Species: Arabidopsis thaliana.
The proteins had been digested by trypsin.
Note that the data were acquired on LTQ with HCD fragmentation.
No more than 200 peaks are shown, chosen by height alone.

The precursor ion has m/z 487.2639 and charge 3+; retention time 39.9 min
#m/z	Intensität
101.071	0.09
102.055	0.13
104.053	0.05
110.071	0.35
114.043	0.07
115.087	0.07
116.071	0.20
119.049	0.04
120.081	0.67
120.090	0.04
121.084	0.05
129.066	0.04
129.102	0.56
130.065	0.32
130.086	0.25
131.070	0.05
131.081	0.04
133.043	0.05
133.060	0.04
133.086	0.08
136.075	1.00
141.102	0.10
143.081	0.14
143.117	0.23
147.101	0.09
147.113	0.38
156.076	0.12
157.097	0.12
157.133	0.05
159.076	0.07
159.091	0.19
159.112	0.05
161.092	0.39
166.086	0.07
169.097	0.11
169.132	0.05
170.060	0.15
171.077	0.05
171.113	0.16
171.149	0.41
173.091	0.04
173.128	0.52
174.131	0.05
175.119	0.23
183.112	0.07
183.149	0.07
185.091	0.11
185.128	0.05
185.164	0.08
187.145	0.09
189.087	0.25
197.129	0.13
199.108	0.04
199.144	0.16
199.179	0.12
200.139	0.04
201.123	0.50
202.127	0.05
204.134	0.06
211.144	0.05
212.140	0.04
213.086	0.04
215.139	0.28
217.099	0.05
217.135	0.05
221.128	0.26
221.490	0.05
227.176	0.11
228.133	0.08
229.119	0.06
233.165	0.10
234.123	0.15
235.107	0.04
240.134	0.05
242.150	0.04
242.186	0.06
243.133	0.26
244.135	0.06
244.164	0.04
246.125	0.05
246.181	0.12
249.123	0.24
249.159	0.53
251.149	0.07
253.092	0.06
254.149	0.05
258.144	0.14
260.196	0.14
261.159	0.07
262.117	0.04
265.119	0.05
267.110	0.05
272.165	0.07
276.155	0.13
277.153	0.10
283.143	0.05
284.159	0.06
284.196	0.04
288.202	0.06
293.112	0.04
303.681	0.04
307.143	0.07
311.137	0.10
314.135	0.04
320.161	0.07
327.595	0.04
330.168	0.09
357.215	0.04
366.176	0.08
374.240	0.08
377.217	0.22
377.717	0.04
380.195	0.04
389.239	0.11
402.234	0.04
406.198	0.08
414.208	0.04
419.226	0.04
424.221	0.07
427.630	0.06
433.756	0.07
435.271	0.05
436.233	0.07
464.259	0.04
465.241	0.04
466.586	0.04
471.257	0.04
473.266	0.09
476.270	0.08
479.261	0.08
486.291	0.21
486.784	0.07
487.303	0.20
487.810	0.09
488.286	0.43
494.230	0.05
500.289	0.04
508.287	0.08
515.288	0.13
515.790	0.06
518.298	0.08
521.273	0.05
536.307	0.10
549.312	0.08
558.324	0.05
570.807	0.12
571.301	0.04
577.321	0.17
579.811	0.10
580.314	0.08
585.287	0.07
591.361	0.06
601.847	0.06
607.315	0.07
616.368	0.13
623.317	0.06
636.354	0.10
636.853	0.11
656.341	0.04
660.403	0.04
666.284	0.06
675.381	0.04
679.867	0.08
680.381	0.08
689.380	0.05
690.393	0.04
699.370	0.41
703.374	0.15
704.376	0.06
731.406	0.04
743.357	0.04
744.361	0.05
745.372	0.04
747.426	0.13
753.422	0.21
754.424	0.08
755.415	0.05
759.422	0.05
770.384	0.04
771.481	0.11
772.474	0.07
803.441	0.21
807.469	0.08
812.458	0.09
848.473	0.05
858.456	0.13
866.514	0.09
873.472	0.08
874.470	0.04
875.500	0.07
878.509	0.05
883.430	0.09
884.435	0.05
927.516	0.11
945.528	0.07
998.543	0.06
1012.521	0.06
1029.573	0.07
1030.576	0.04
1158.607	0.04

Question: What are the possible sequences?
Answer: TSLEYLHELNIK (0.99)

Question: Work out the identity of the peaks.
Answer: 102.06 Imm-E | 110.07 Imm-H | 129.10 y(1)-H2O | 130.09 y(1)-NH3 | 136.08 Imm-Y | 147.11 y(1) | 161.09 a(2) | 171.08 b(2)-H2O | 189.09 b(2) | 242.19 y(2)-H2O | 244.16 y(4) 2+ | 260.20 y(2) | 284.16 b(3)-H2O | 330.17 internal SLE | 357.22 y(3)-NH3 | 374.24 y(3) | 377.22 y(6) 2+ | 377.72 y(6) 2+ isotope | 380.20 internal LHE | 406.20 internal LEY | 433.76 y(7) 2+ | 515.29 y(8) 2+ | 515.79 y(8) 2+ isotope | 570.81 y(9)-H2O 2+ | 571.30 y(9)-NH3 2+ | 579.81 y(9) 2+ | 580.31 y(9) 2+ isotope | 616.37 y(5) | 636.35 y(10) 2+ | 636.85 y(10) 2+ isotope | 679.87 y(11) 2+ | 753.42 y(6) | 754.42 y(6) isotope | 866.51 y(7) | 1029.57 y(8) | 1030.58 y(8) isotope | 1158.61 y(9)

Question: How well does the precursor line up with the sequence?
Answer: The theoretical value, m/z 487.2646, yields a relative error of -1.4 ppm.